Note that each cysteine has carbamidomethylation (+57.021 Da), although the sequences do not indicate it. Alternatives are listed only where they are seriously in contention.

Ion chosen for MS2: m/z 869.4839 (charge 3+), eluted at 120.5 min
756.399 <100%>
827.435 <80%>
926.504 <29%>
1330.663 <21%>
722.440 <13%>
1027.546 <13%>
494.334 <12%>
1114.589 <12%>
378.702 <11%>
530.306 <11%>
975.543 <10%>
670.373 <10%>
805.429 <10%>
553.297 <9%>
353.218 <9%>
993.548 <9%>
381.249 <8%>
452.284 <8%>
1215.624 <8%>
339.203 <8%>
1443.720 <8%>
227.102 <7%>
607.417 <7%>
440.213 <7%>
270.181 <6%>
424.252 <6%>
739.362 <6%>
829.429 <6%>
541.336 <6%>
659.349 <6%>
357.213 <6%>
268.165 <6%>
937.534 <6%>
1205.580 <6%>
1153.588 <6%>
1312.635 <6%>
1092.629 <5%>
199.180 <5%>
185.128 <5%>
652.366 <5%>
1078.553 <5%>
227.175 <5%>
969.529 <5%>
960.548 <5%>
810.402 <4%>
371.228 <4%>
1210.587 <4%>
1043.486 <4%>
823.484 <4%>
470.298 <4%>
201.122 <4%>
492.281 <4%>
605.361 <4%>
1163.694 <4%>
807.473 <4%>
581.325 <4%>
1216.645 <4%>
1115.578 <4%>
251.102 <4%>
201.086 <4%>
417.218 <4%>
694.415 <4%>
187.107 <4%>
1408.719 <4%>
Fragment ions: 417.22 [y3 +NQR] | 530.31 [y4 +L] | 659.35 [y5 +E] | 756.40 [y6 +P] | 378.70 [y6 2+] | 827.44 [y7 +A] | 926.50 [y8 +V] | 1027.55 [y9 +T] | 1114.59 [y10 +S] | 1215.62 [y11 +T] | 1330.66 [y12 +D] | 1443.72 [y13 +I] | 270.18 [b3 +GLV] | 357.21 [b4 +S] | 470.30 [b5 +L] | 541.34 [b6 +A] | 670.37 [b7 +E] | 937.53 [b10 +PGI] | 1163.69 [b12 +LL] | 739.36 [y6-NH3] | 810.40 [y7-NH3] | 1312.64 [y12-H2O] | 339.20 [b4-H2O] | 452.28 [b5-H2O] | 652.37 [b7-H2O] | 185.13 [internal-LA] | 187.11 [internal-VS] | 199.18 [internal-IL-CO] | 201.09 [internal-AE] | 201.12 [internal-SL] | 227.10 [internal-EP] | 227.18 [internal-IL] | 268.17 [internal-PGI] | 371.23 [internal-VSLA] | 381.25 [internal-PGIL] | 494.33 [internal-PGILL] | 607.42 [internal-PGILLI]
What it could be:
- GLVSLAEPGILLIDTSTVAPELNQR (99%)
Mods: none | Elemental formula: C115H196N30O38 | Error: -1.1 ppm | Intensity explained: 74% | Cleavages seen: 17 of 24 | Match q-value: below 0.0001 | Protein's organism: Bacillus atrophaeus

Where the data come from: Sample from Bacillus atrophaeus ATCC 9372. Conditions of this sample: strain: ATCC 9372; material: spores; extract: SDS-PAGE single band, trypsin digest. Proteins were subjected to digestion with trypsin. Instrument: Q Exactive HF.